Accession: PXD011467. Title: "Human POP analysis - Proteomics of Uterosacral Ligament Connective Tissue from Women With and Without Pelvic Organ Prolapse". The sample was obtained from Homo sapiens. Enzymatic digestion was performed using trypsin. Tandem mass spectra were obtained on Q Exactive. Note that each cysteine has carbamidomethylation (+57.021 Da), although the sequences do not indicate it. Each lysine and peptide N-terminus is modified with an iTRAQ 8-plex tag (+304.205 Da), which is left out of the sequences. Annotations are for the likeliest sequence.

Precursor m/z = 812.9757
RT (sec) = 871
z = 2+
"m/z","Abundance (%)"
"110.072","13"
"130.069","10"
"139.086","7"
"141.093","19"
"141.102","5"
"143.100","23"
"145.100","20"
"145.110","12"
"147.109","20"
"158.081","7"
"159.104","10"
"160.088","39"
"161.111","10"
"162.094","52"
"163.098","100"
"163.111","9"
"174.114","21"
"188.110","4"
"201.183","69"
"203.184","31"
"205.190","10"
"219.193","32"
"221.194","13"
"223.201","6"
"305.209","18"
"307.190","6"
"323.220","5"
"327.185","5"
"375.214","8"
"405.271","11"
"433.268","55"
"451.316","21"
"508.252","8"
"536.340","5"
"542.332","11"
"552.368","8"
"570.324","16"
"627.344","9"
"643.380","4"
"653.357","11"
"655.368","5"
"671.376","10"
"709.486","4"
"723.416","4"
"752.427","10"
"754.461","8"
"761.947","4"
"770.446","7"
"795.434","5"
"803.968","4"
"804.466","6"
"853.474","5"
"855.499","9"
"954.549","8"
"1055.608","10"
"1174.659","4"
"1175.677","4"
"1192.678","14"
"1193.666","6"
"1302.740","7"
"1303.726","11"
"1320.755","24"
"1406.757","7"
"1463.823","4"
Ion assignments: 451.316 y1; 552.368 y2; 754.461 y4; 855.499 y5; 1055.608 y7; 1192.678 y8; 433.268 b1; 570.324 b2; 671.376 b3; 770.446 b4; 1174.659 b8; 1175.677 y8-NH3; 653.357 b3-H2O; 752.427 b4-H2O; 853.474 b5-H2O; 954.549 b6-H2O; 405.271 a1; 542.332 a2; 643.380 a3; 803.968 parent-H2O++; 804.466 parent-NH3++; 110.072 imm H; 305.209 tag ion
Ranking:
  QHTVTTTTK, probability 99%
Mods: only the fixed ones; Monoisotopic mass: 1623.9405 Da; Mass error: -2.3 ppm; Cleavages seen: 7 of 8; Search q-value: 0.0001; Source protein: Major prion protein (PRNP, P04156); Organism: Homo sapiens; Measured neutral mass: 1623.937 Da; Order taken from the database: none